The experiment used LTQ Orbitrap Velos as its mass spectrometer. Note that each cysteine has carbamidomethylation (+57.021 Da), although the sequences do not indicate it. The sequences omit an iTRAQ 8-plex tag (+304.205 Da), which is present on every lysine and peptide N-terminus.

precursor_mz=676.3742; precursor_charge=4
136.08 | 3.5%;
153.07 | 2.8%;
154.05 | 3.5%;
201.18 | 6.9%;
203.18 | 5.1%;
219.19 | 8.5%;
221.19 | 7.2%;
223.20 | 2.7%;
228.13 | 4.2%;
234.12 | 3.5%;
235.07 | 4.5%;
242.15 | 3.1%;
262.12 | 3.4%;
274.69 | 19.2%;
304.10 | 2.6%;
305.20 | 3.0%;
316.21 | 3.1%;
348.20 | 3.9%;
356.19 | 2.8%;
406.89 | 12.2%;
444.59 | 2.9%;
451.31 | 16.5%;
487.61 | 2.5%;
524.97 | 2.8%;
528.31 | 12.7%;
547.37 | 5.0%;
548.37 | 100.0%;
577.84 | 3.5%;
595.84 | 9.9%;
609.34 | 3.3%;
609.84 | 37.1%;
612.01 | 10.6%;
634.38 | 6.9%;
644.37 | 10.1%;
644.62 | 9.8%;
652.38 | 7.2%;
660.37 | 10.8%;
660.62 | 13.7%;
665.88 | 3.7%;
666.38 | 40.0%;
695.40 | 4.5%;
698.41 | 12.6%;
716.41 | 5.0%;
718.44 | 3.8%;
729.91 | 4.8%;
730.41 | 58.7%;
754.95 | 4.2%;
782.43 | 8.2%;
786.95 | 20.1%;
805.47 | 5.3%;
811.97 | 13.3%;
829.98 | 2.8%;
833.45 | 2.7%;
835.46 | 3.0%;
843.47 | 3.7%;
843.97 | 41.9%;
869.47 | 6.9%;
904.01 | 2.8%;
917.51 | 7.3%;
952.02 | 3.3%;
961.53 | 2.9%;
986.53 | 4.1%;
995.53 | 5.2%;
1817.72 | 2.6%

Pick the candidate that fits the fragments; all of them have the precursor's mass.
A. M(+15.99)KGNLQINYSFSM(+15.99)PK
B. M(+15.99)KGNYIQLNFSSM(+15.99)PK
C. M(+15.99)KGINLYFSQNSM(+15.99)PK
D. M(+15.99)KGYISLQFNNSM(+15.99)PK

The answer is M(+15.99)KGNYIQLNFSSM(+15.99)PK, option B.

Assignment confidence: almost certain
Matched peaks: 451.31 = y1, 548.37 = y2, 274.69 = y2^2, 695.40 = y3, 348.20 = y3^2, 782.43 = y4, 869.47 = y5, 528.31 = b4^2, 609.84 = b5^2, 666.38 = b6^2, 730.41 = b7^2, 786.95 = b8^2, 843.97 = b9^2, 917.51 = b10^2, 316.21 = y3-64^2, 718.44 = y4-64, 805.47 = y5-64, 835.46 = b9-17^2, 952.02 = b11-18^2, 995.53 = b12-18^2, 660.37 = p-64^4, 228.13 = int(LN), 234.12 = int(NF-28), 235.07 = int(SM(+15.99)), 242.15 = int(IQ), 262.12 = int(NF), 356.19 = int(QLN), 136.08 = immonium Y, 660.62 = p-64^4 isotope